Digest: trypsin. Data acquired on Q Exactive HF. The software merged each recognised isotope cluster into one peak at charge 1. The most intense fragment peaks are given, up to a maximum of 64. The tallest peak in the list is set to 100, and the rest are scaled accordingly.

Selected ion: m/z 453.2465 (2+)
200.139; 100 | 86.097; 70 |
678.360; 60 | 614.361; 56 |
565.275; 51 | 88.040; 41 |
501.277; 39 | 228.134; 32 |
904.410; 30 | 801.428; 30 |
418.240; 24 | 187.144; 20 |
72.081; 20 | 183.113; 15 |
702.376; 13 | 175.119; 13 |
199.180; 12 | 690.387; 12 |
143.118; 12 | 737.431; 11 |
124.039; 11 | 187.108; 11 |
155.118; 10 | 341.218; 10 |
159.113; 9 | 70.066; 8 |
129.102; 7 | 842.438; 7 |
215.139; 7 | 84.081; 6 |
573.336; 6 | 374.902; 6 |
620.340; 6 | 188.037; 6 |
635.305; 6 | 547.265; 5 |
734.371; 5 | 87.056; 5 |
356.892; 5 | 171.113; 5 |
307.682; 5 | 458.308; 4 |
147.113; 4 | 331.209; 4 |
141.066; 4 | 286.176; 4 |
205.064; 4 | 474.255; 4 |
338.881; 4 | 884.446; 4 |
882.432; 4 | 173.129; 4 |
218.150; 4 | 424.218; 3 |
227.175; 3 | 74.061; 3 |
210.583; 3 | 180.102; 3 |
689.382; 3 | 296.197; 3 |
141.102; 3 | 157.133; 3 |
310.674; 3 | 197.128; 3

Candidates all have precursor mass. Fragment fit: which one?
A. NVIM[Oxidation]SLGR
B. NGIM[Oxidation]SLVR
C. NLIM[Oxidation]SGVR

C, sequence NLIM[Oxidation]SGVR. b and y ions that find a matching peak: 1 for A, 1 for B and 7 for C.

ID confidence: confident, 99%
Peak labels: 175.119 -> y1, 331.209 -> y3, 418.240 -> y4, 565.275 -> y5, 678.360 -> y6, 228.134 -> b2, 341.218 -> b3, 501.277 -> y5-CH4SO, 547.265 -> y5-H2O, 614.361 -> y6-CH4SO, 87.056 -> a1, 200.139 -> a2, 199.180 -> internal LI-CO, 227.175 -> internal LI, 72.081 -> V immonium, 86.097 -> L/I immonium